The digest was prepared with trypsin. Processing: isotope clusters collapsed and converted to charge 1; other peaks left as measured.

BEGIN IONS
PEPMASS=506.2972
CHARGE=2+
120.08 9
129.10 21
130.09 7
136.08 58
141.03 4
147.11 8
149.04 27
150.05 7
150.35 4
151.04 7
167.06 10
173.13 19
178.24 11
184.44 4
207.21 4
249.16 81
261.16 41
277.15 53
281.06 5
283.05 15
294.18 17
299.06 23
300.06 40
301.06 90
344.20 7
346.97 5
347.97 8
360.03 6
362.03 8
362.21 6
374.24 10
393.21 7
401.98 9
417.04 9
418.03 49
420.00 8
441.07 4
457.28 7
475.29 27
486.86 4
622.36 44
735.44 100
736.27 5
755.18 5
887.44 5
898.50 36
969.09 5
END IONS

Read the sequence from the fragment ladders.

Precursor at m/z 506.2972 and 2+, hence neutral mass 1010.580 Da.

Start at 19.018 (water plus a proton) and follow the y series from the C-terminus:
y1 147.11: +128.09 = K
y2 261.16: +114.05 = N
y3 374.24: +113.08 = L/I
y4 475.29: +101.05 = T
y5 622.36: +147.07 = F
y6 735.44: +113.08 = L/I
y7 898.50: +163.06 = Y
Last y ion to MH+: 113.09 = L/I

The peptide IYLFTINK is the match, with a theoretical mass of 1010.580 Da. These steps cannot tell L from I.

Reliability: almost certain, 99%
Peak annotations: 735.44 -> y6, 249.16 -> a2, 136.08 -> imm. Y, 277.15 -> b2, 622.36 -> y5, 261.16 -> y2, 898.50 -> y7, 475.29 -> y4, 129.10 -> y1-H2O, 374.24 -> y3, 120.08 -> imm. F, 147.11 -> y1, 457.28 -> y4-H2O, 344.20 -> int. LFT-H2O, 130.09 -> y1-NH3, 362.21 -> int. LFT